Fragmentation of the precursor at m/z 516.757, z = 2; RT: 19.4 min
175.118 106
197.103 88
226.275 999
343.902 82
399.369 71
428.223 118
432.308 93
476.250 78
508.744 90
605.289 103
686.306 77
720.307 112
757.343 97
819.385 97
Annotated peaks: 175.118 y1 +R; 476.250 y4 +EAT; 605.289 y5 +E; 720.307 y6 +D; 819.385 y7 +V; 428.223 b4; 686.306 b6 +EE; 757.343 b7 +A; 197.103 b2-17
Leading candidate: GRVDEEATR
Est. probability: 99%
Elemental formula: C40H69N15O17
Calculated monoisotopic mass: 1031.4996 Da
Explained intensity: 40%
Cleavages seen: 7 of 8
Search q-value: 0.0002
Protein match: ABC transporter domain-containing protein (CHLRE_01g034950v5, A0A2K3E754)
Location: 117-125
Observed mass: 1031.499 Da
Residues whose order the peaks leave open: G1-R2

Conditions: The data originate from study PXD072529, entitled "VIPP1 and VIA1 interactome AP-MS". The study covers Synechocystis sp. PCC 6803 and Chlamydomonas reinhardtii. Digitonin lysis, anti-VIPP1 (Protein A Dynabeads) or anti-FLAG M2 immunoprecipitation, SDS-PAGE, in-gel reduction, alkylation and trypsin digestion; nano-LC C18 with Orbitrap Exploris 480 FAIMS DDA or Orbitrap Astral DIA. Experimental condition: extract: co-immunoprecipitation eluate, in-gel trypsin digest. Protease for the digest: trypsin. Ion dissociation was performed by HCD.